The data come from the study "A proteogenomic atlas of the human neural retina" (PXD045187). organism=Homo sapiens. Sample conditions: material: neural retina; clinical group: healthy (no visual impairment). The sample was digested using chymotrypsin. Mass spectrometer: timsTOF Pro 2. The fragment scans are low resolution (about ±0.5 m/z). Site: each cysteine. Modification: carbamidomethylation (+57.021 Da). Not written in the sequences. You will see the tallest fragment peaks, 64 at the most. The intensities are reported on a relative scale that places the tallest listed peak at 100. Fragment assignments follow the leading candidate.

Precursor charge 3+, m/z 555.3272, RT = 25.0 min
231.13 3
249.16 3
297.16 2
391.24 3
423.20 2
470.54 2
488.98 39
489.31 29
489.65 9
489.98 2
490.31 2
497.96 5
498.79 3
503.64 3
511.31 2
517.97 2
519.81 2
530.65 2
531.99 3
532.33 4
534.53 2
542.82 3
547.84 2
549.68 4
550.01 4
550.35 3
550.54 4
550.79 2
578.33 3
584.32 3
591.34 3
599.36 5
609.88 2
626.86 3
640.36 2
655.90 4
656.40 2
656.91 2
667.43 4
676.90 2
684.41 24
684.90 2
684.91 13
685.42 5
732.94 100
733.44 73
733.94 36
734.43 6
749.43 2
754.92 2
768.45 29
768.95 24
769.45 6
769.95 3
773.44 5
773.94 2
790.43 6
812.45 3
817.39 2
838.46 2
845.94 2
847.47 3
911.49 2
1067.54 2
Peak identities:
532.33,y4
542.82,y9^2
599.36,y10^2 +I
655.90,y11^2 +I
684.41,y12^2 +G
732.94,y13^2 +P
488.98,y13^3
768.45,y14^2 +A
297.16,b3 +KAP
ID: KAPGIIPRISVREPM (prob. 99%)
Formula: C74H130N22O19S
Monoisotopic mass: 1662.9603 Da
Share of listed intensity explained: 39%
Cleavages seen: 7 of 14
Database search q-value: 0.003
Organism: Homo sapiens
Neutral mass: 1662.960 Da
Cleavage: one end was not made by the enzyme